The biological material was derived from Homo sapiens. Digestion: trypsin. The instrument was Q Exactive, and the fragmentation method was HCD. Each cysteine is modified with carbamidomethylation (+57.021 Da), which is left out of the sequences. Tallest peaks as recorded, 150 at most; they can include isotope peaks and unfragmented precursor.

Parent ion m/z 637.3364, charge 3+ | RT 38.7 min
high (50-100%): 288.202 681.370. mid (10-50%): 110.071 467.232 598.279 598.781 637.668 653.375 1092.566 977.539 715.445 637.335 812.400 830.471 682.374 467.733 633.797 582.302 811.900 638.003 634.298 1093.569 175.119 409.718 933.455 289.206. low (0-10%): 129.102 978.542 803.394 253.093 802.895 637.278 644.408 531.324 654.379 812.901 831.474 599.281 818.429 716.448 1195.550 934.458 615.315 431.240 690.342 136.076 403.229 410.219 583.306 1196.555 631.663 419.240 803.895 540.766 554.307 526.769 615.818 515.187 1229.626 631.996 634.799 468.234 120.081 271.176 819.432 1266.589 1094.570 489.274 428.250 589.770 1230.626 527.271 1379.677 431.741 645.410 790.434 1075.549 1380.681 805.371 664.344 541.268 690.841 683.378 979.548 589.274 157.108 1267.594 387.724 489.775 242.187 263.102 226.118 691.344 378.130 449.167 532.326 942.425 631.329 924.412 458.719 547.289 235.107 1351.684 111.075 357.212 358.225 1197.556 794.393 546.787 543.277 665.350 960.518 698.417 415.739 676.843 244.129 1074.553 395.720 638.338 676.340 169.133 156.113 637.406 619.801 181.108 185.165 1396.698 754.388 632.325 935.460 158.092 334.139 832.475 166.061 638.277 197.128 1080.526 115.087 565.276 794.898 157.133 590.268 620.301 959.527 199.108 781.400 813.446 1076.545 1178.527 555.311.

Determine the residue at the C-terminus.
R (arginine).

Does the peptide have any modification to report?
No, nothing to report.

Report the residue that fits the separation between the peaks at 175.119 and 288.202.
The spacing of 113.083 matches leucine or isoleucine (L/I), whose residue mass is 113.084.

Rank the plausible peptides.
{"RVYYVHDFDALKDIR": "firm"}

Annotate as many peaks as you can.
Imm-H at 110.071, Imm-H iso1 at 111.075, b2-NH3++ at 120.081, Imm-Y at 136.076, y1-H2O at 157.108, y1-NH3 at 158.092, y1 at 175.119, internal-DF-CO at 235.107, internal-LK at 242.187, internal-KD at 244.129, internal-HD at 253.093, internal-DF at 263.102, y2-NH3 at 271.176, y2 at 288.202, y2 iso1 at 289.206, internal-FDA at 334.139, internal-LKD at 357.212, y6++ at 358.225, internal-DFD at 378.130, y3 at 403.229, b6++ at 409.718, b6++ iso1 at 410.219, y7++ at 415.739, b3 at 419.240, internal-DALK at 428.250, internal-DFDA at 449.167, b7-NH3++ at 458.719, b7++ at 467.232, b7++ iso1 at 467.733, b7++ iso2 at 468.234, y8++ at 489.274, y8++ iso1 at 489.775, internal-HDFD at 515.187, y4 at 531.324, y4 iso1 at 532.326, b8++ at 540.766, b8++ iso1 at 541.268, y9++ at 546.787, y9++ iso1 at 547.289, a4 at 554.307, a4 iso1 at 555.311, b4-NH3 at 565.276, b4 at 582.302, b4 iso1 at 583.306, b9-H2O++ at 589.274, b9-NH3++ at 589.770, b9-NH3++ iso1 at 590.268, b9++ at 598.279, b9++ iso1 at 598.781, b9++ iso2 at 599.281, y10++ at 615.315, y10++ iso1 at 615.818, precursor-H2O+++ at 631.329, precursor-NH3+++ at 631.663, precursor-NH3+++ iso1 at 631.996, precursor-NH3+++ iso2 at 632.325, b10++ at 633.797, b10++ iso1 at 634.298, b10++ iso2 at 634.799, precursor+++ at 637.335, precursor+++ iso1 at 637.668, precursor+++ iso2 at 638.003, precursor+++ iso3 at 638.338, y5 at 644.408, y5 iso1 at 645.410, a5 at 653.375, a5 iso1 at 654.379, b5-NH3 at 664.344, b5-NH3 iso1 at 665.350, b5 at 681.370, b5 iso1 at 682.374, b5 iso2 at 683.378, b11++ at 690.342, b11++ iso1 at 690.841, b11++ iso2 at 691.344, y6-NH3 at 698.417, y6 at 715.445, y6 iso1 at 716.448, b12++ at 754.388, a6 at 790.434, b13-H2O++ at 802.895, b13-H2O++ iso1 at 803.394, b13-H2O++ iso2 at 803.895, b13++ at 811.900, b13++ iso1 at 812.400, b13++ iso2 at 812.901, y7-NH3 at 813.446, b6 at 818.429, b6 iso1 at 819.432, y7 at 830.471, y7 iso1 at 831.474, y7 iso2 at 832.475, b7 at 933.455, b7 iso1 at 934.458, b7 iso2 at 935.460, y8-H2O at 959.527, y8-NH3 at 960.518, y8 at 977.539, y8 iso1 at 978.542, y8 iso2 at 979.548, y9-H2O at 1074.553, y9-NH3 at 1075.549, y9-NH3 iso1 at 1076.545, b8 at 1080.526, y9 at 1092.566, y9 iso1 at 1093.569, y9 iso2 at 1094.570, b9-NH3 at 1178.527, b9 at 1195.550, b9 iso1 at 1196.555, b9 iso2 at 1197.556, y10 at 1229.626, y10 iso1 at 1230.626, b10 at 1266.589, b10 iso1 at 1267.594, a11 at 1351.684, b11 at 1379.677, b11 iso1 at 1380.681